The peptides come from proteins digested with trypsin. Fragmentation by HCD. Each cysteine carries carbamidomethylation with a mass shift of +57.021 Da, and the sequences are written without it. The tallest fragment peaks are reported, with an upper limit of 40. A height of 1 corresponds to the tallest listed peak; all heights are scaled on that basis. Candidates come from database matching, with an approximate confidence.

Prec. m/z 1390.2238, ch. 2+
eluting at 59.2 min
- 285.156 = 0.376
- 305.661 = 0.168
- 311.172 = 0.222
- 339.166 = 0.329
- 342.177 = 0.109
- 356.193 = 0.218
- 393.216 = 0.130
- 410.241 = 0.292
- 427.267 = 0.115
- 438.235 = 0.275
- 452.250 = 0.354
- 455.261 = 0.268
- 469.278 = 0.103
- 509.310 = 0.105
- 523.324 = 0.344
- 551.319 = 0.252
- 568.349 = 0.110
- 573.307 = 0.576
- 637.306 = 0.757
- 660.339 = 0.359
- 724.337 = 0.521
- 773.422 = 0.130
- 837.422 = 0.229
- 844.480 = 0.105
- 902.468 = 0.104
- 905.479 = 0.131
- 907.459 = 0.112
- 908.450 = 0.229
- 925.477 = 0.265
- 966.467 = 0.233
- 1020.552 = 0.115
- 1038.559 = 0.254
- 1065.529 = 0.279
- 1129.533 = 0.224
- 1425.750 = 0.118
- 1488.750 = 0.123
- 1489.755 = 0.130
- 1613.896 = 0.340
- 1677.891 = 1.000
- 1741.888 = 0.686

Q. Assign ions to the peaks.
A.
285.16  b3
342.18  b4
356.19  internal ANGL
393.22  y3
427.27  a5
438.24  b5-NH3
455.26  b5
551.32  b6-NH3
568.35  b6
573.31  y5-CH4SO
637.31  y5
660.34  y6-CH4SO
724.34  y6
773.42  y7-CH4SO
837.42  y7
902.47  y8-CH4SO
907.46  b10-H2O
908.45  b10-NH3
925.48  b10
966.47  y8
1020.55  b11-H2O
1038.56  b11
1065.53  y9-CH4SO
1129.53  y9
1488.75  y12
1489.76  y12 13C
1677.89  y15-CH4SO
1741.89  y15

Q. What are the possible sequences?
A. VANGLLGDQGLPGVFVLYELSPM[Oxidation]M[Oxidation]VK
Confidence: 99%

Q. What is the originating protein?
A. Endoplasmic reticulum-Golgi intermediate compartment protein 3 (Ergic3, Q9CQE7), residues 308 to 333.

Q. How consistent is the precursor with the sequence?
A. Computed m/z 1390.2241, giving -0.2 ppm error.

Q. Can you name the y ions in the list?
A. y3, y5, y6, y7, y8, y9, y12 and y15.